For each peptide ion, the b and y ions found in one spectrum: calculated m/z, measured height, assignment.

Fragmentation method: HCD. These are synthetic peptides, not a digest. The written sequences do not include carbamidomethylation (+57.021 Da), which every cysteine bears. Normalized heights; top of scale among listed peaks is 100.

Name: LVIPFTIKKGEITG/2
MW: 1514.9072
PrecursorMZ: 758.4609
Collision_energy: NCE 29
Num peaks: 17
177.087 4 y2+
213.160 61 b2+
290.171 1 y3+
326.244 8 b3+
473.782 2 y9++
547.316 4 y10++
595.843 100 y11++
604.330 7 y6+
652.385 27 y12++
670.421 1 b12++
732.425 7 y7+
845.509 3 y8+
946.557 8 y9+
1093.625 5 y10+
1190.678 50 y11+
1226.751 1 b11+
1303.762 3 y12+

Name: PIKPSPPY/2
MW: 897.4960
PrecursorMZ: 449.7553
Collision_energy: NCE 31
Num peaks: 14
211.144 25 b2+
218.650 7 b4++
279.134 96 y2+
310.692 55 b6++
339.239 16 b3+
359.218 24 b7++
376.187 100 y3+
436.292 25 b4+
463.219 6 y4+
523.324 19 b5+
560.271 16 y5+
620.377 21 b6+
688.366 45 y6+
801.451 20 y7+

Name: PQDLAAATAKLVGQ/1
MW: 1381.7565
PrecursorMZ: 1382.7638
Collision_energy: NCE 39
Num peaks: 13
147.076 2 y1+
204.098 3 y2+
226.119 35 b2+
341.146 100 b3+
454.230 33 b4+
525.267 22 b5+
544.345 3 y5+
596.304 15 b6+
667.341 4 b7+
716.430 2 y7+
768.389 3 b8+
839.426 3 b9+
1080.605 4 b11+

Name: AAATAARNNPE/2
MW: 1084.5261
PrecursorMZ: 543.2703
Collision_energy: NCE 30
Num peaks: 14
143.081 43 b2+
214.119 38 b3+
245.113 100 y2+
315.166 9 b4+
386.203 5 b5+
421.217 7 b9++
613.342 6 b7+
629.300 10 y5+
700.337 38 y6+
727.385 7 b8+
771.374 39 y7+
841.427 59 b9+
872.422 45 y8+
943.459 30 y9+